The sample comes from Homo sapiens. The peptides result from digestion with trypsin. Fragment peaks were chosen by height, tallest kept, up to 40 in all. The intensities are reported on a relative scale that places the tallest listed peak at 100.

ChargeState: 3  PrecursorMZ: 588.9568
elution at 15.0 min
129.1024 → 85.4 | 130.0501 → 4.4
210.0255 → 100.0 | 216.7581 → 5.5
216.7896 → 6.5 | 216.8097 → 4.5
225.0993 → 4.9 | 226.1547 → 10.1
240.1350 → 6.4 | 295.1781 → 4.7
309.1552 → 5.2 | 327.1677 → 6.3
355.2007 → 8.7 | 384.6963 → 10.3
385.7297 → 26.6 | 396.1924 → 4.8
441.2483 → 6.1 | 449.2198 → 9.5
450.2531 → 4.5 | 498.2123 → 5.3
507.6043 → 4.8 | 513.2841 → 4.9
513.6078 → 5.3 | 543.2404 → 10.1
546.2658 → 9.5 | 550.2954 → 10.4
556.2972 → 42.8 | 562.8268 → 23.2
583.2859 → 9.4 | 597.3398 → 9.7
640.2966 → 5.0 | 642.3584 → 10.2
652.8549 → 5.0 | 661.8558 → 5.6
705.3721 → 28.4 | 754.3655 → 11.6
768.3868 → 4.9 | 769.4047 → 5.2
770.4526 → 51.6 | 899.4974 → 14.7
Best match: GEEGH(+15.99)DPKEPEQLRK
ID confidence: outside chance, 35%
Alternatives: none found
Precursor neutral mass: 1763.849 Da
Assignments: [(770.4526, "y6"), (385.7297, "y6 2+"), (899.4974, "y7"), (450.2531, "y7 2+"), (562.8268, "y9 2+"), (498.2123, "b9 2+"), (129.1024, "y1-H2O"), (441.2483, "y7-H2O 2+"), (583.2859, "precursor-NH3 3+"), (355.2007, "internal PKE")]